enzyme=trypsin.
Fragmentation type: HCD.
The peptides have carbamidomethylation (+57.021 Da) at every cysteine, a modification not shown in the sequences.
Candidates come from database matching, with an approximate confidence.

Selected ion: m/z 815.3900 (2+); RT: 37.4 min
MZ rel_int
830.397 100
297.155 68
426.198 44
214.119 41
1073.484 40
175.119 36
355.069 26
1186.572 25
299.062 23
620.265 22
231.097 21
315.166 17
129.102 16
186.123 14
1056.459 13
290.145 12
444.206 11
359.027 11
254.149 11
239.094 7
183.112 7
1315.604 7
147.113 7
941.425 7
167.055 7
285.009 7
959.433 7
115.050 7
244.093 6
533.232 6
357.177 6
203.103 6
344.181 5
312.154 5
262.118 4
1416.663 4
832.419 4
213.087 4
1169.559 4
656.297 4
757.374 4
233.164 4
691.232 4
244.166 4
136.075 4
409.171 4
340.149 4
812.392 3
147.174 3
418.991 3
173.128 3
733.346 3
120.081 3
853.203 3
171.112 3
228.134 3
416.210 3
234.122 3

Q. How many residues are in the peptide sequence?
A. Residues: 14.

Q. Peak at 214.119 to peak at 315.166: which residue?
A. The gap comes to 101.047. The residue that fits is threonine (T), residue mass 101.048.

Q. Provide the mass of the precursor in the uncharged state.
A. The expression (m/z − 1.00728) × 2 evaluates to 1628.765 Da.

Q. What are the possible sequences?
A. [Carbamyl]-AVTELNEPLSNEDR (confident, 99%)

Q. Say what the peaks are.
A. 175.12 -> y1 +R, 290.15 -> y2 +D, 533.23 -> y4 +NE, 620.27 -> y5 +S, 733.35 -> y6 +L, 830.40 -> y7 +P, 959.43 -> y8 +E, 1073.48 -> y9 +N, 1186.57 -> y10 +L, 1315.60 -> y11 +E, 1416.66 -> y12 +T, 115.05 -> b1 +[Carbamyl]-A, 214.12 -> b2 +V, 315.17 -> b3 +T, 444.21 -> b4 +E, 812.39 -> y7-H2O, 941.43 -> y8-H2O, 1056.46 -> y9-NH3, 1169.56 -> y10-NH3, 297.16 -> b3-H2O, 426.20 -> b4-H2O, 186.12 -> a2, 416.21 -> a4, 203.10 -> int. TE-CO, 213.09 -> int. TE-H2O, 228.13 -> int. LN, 231.10 -> int. TE, 244.09 -> int. NE, 344.18 -> int. TEL, 357.18 -> int. ELN

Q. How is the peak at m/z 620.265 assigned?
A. Peak m/z 620.265 -> y5: the last 5 residues (SNEDR), charge 1+.

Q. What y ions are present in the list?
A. y1, y2, y4, y5, y6, y7, y8, y9, y10, y11 and y12.

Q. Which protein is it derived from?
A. 14-3-3 protein eta (YWHAH, Q04917), residues 29 to 42.